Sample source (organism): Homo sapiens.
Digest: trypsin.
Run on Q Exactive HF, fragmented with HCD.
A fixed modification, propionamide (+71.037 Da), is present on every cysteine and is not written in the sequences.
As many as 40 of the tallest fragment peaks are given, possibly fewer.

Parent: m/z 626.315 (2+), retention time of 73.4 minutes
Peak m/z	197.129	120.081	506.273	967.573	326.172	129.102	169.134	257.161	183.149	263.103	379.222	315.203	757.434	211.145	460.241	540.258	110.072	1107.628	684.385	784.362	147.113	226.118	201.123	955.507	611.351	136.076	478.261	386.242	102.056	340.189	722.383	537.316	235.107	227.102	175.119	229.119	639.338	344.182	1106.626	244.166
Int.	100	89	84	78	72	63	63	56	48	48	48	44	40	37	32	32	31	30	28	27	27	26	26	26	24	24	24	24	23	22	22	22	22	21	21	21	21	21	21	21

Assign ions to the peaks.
{"147.113": "y1", "244.166": "y2", "537.316": "y5", "684.385": "y6", "263.103": "b2", "129.102": "y1-H2O", "235.107": "a2", "110.072": "immonium H", "120.081": "immonium F"}

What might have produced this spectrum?
FDASFFGVHPK 0.99

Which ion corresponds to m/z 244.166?
m/z 244.166: y2, the last 2 residues (PK), charge 1+.

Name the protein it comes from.
Fatty acid synthase (FASN, P49327), residues 60 to 70.

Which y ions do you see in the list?
y1, y2, y5 and y6.

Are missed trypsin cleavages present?
No missed sites.